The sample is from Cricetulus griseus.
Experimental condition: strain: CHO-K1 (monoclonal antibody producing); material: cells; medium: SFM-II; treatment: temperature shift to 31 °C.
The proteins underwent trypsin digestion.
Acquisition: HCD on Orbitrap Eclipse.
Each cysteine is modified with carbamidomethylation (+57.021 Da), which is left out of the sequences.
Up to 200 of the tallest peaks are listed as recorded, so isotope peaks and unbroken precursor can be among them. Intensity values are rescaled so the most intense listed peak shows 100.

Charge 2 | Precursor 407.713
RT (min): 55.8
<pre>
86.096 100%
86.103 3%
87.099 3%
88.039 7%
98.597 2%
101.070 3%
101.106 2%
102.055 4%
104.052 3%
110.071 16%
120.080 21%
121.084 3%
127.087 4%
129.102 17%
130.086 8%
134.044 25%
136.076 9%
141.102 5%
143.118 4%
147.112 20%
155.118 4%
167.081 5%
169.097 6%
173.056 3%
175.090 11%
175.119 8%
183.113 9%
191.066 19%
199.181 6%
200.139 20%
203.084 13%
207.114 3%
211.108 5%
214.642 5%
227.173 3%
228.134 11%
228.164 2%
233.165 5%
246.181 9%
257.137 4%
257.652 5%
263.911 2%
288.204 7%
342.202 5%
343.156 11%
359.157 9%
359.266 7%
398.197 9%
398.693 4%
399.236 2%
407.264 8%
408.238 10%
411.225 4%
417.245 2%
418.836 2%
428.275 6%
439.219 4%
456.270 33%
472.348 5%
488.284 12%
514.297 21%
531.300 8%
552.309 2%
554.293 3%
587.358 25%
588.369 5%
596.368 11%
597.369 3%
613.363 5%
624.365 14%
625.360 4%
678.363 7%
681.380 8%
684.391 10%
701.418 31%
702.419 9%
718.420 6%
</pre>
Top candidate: RWLPAGD - tentative, 45%
Observed mass: 813.411 Da
Ion assignments: 134.044 y1; 191.066 y2; 359.157 y4; 456.270 b3; 624.365 b5; 681.380 b6; 173.056 y2-H2O; 428.275 a3; 596.368 a5; 86.096 imm. L/I; 88.039 imm. D; 87.099 imm. L/I iso1; 597.369 a5 iso1